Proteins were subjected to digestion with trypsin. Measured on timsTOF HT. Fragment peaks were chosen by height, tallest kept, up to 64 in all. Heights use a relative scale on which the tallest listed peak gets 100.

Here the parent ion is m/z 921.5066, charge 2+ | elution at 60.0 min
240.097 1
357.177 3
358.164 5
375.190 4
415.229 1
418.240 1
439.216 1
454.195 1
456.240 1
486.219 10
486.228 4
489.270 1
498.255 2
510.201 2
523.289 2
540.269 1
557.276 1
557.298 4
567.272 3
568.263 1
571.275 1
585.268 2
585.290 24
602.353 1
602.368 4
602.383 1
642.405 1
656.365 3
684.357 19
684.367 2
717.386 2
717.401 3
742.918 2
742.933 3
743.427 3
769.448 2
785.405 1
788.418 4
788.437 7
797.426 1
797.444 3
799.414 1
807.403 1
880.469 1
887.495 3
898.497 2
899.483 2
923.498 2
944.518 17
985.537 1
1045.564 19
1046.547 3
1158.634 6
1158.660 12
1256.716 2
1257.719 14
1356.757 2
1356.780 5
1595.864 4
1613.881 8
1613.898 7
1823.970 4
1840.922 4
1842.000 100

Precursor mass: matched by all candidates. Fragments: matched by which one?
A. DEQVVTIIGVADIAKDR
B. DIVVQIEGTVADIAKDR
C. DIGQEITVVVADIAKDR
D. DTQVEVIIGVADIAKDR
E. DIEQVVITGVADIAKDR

Answer: E
b and y ions that find a matching peak: 10 for A, 10 for B, 7 for C, 9 for D and 20 for E.

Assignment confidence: 99%
Assignments: y3 (418.240); y4 (489.270); y5 (602.368); y6 (717.386); y7 (788.418); y8 (887.495); y9 (944.518); y10 (1045.564); y10^2+ (523.289); y11 (1158.660); y12 (1257.719); y13 (1356.780); y14^2+ (742.918); y15 (1613.881); b3 (358.164); b4 (486.219); b5 (585.290); b6 (684.357); b7 (797.444); b8 (898.497); y15-H2O (1595.864); b5-H2O (567.272); b5-NH3 (568.263); b8-H2O (880.469); a6 (656.365); a7 (769.448); prec (1842.000); internal EQV (357.177)